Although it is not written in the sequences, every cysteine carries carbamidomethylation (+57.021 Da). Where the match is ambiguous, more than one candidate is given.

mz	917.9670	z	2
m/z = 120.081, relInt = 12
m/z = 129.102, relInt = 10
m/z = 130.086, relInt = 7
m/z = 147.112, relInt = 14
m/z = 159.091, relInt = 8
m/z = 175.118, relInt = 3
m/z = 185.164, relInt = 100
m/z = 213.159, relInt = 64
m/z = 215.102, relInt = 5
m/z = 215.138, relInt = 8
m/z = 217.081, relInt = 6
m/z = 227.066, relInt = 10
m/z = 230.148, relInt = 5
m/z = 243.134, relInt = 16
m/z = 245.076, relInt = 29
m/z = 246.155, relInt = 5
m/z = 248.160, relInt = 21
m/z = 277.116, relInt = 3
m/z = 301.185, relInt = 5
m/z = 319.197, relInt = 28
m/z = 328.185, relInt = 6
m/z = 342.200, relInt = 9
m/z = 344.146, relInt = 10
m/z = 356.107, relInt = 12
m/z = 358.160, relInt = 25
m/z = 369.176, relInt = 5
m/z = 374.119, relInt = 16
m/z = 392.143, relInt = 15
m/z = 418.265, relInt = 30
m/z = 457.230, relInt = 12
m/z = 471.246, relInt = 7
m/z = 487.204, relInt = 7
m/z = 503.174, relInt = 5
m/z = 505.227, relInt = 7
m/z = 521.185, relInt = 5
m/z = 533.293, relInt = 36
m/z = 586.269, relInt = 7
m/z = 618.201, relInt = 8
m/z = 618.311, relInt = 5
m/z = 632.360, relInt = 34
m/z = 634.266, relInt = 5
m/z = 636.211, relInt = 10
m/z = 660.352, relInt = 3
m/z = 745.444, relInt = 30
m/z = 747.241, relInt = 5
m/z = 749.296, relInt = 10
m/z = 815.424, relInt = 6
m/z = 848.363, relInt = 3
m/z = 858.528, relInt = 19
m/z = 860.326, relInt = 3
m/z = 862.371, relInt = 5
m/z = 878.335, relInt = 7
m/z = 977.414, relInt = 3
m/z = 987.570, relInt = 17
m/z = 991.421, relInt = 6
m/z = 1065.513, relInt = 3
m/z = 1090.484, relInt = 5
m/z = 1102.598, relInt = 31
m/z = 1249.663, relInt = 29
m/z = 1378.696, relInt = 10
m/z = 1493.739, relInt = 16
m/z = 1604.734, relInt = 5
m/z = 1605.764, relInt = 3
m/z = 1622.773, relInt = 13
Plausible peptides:
  VLEDEFDELIVDVATK (almost certain)
Theoretical neutral mass: 1833.9248 Da; Bonds covered: 14 of 15; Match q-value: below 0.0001; Source protein: Kinetochore-associated protein NSL1 homolog (Nsl1, Q8K305); Protein's organism: Mus musculus; Neutral mass: 1833.919 Da; Order not shown by the fragments: V1-L2
Peak labels:
m/z = 120.081, relInt = 12, assignment = Imm-F
m/z = 129.102, relInt = 10, assignment = y1-H2O
m/z = 130.086, relInt = 7, assignment = y1-NH3
m/z = 147.112, relInt = 14, assignment = y1
m/z = 159.091, relInt = 8, assignment = unknown
m/z = 175.118, relInt = 3, assignment = unknown
m/z = 185.164, relInt = 100, assignment = a2
m/z = 213.159, relInt = 64, assignment = b2
m/z = 215.102, relInt = 5, assignment = internal VD
m/z = 215.138, relInt = 8, assignment = internal LE-CO
m/z = 217.081, relInt = 6, assignment = internal ED-CO
m/z = 227.066, relInt = 10, assignment = internal ED-H2O
m/z = 230.148, relInt = 5, assignment = y2-H2O
m/z = 243.134, relInt = 16, assignment = internal LE
m/z = 245.076, relInt = 29, assignment = internal ED
m/z = 246.155, relInt = 5, assignment = unknown
m/z = 248.160, relInt = 21, assignment = y2
m/z = 277.116, relInt = 3, assignment = internal EF
m/z = 301.185, relInt = 5, assignment = y3-H2O
m/z = 319.197, relInt = 28, assignment = y3
m/z = 328.185, relInt = 6, assignment = internal IVD
m/z = 342.200, relInt = 9, assignment = b3
m/z = 344.146, relInt = 10, assignment = unknown
m/z = 356.107, relInt = 12, assignment = internal EDE-H2O
m/z = 358.160, relInt = 25, assignment = internal LED
m/z = 369.176, relInt = 5, assignment = unknown
m/z = 374.119, relInt = 16, assignment = internal EDE
m/z = 392.143, relInt = 15, assignment = internal DEF
m/z = 418.265, relInt = 30, assignment = y4
m/z = 457.230, relInt = 12, assignment = b4
m/z = 471.246, relInt = 7, assignment = internal DELI
m/z = 487.204, relInt = 7, assignment = internal LEDE
m/z = 503.174, relInt = 5, assignment = unknown
m/z = 505.227, relInt = 7, assignment = internal FDEL
m/z = 521.185, relInt = 5, assignment = internal EDEF
m/z = 533.293, relInt = 36, assignment = y5
m/z = 586.269, relInt = 7, assignment = b5
m/z = 618.201, relInt = 8, assignment = unknown
m/z = 618.311, relInt = 5, assignment = unknown
m/z = 632.360, relInt = 34, assignment = y6
m/z = 634.266, relInt = 5, assignment = unknown
m/z = 636.211, relInt = 10, assignment = unknown
m/z = 660.352, relInt = 3, assignment = unknown
m/z = 745.444, relInt = 30, assignment = y7
m/z = 747.241, relInt = 5, assignment = unknown
m/z = 749.296, relInt = 10, assignment = unknown
m/z = 815.424, relInt = 6, assignment = unknown
m/z = 848.363, relInt = 3, assignment = b7
m/z = 858.528, relInt = 19, assignment = y8
m/z = 860.326, relInt = 3, assignment = unknown
m/z = 862.371, relInt = 5, assignment = unknown
m/z = 878.335, relInt = 7, assignment = unknown
m/z = 977.414, relInt = 3, assignment = b8
m/z = 987.570, relInt = 17, assignment = y9
m/z = 991.421, relInt = 6, assignment = unknown
m/z = 1065.513, relInt = 3, assignment = unknown
m/z = 1090.484, relInt = 5, assignment = b9
m/z = 1102.598, relInt = 31, assignment = y10
m/z = 1249.663, relInt = 29, assignment = y11
m/z = 1378.696, relInt = 10, assignment = y12
m/z = 1493.739, relInt = 16, assignment = y13
m/z = 1604.734, relInt = 5, assignment = unknown
m/z = 1605.764, relInt = 3, assignment = unknown
m/z = 1622.773, relInt = 13, assignment = y14

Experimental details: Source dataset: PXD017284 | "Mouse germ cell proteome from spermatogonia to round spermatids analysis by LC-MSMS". Species of origin: Mus musculus. Recorded for this sample: material: male germ cells; time: round spermatids; fraction: fraction 1. Digestion of the proteins employed trypsin. The instrument was Q Exactive HF, and the fragmentation method was HCD.